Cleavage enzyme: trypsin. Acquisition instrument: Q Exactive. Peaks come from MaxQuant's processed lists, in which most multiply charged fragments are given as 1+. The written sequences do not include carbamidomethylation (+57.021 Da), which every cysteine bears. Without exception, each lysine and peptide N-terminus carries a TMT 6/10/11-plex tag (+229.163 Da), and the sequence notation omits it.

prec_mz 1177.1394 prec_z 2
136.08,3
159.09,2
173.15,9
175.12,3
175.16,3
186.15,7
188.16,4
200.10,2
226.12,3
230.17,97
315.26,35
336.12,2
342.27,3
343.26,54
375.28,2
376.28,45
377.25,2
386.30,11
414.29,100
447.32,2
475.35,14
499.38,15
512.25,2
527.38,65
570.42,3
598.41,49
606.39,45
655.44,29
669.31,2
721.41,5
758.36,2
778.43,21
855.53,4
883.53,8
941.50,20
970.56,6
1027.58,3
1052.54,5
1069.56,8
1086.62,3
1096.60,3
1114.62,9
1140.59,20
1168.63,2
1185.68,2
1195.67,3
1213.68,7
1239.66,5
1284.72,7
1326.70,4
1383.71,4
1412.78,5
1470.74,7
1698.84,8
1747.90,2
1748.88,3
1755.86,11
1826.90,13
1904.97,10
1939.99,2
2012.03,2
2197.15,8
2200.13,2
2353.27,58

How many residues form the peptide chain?
It has 19 residues.

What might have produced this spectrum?
IAIAGPMSGSVAQYGDMVK (99%)

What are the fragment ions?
[(376.28, "y1+"), (475.35, "y2+"), (606.39, "y3+"), (721.41, "y4+"), (778.43, "y5+"), (941.50, "y6+"), (1069.56, "y7+"), (1140.59, "y8+"), (1239.66, "y9+"), (1326.70, "y10+"), (1383.71, "y11+"), (1470.74, "y12+"), (1698.84, "y14+"), (1755.86, "y15+"), (1826.90, "y16+"), (1939.99, "y17+"), (343.26, "b1+"), (414.29, "b2+"), (527.38, "b3+"), (598.41, "b4+"), (655.44, "b5+"), (883.53, "b7+"), (970.56, "b8+"), (1027.58, "b9+"), (1114.62, "b10+"), (1213.68, "b11+"), (1284.72, "b12+"), (1412.78, "b13+"), (1747.90, "b16+"), (1052.54, "y7-NH3+"), (1096.60, "b10-H2O+"), (1195.67, "b11-H2O+"), (315.26, "a1+"), (386.30, "a2+"), (499.38, "a3+"), (570.42, "a4+"), (855.53, "a7+"), (1086.62, "a10+"), (1185.68, "a11+"), (1168.63, "precursor-NH3++"), (2353.27, "precursor+"), (200.10, "int AQ"), (226.12, "int AGP"), (336.12, "int YGD"), (136.08, "Y immonium"), (230.17, "intact tag")]

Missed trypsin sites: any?
It has none.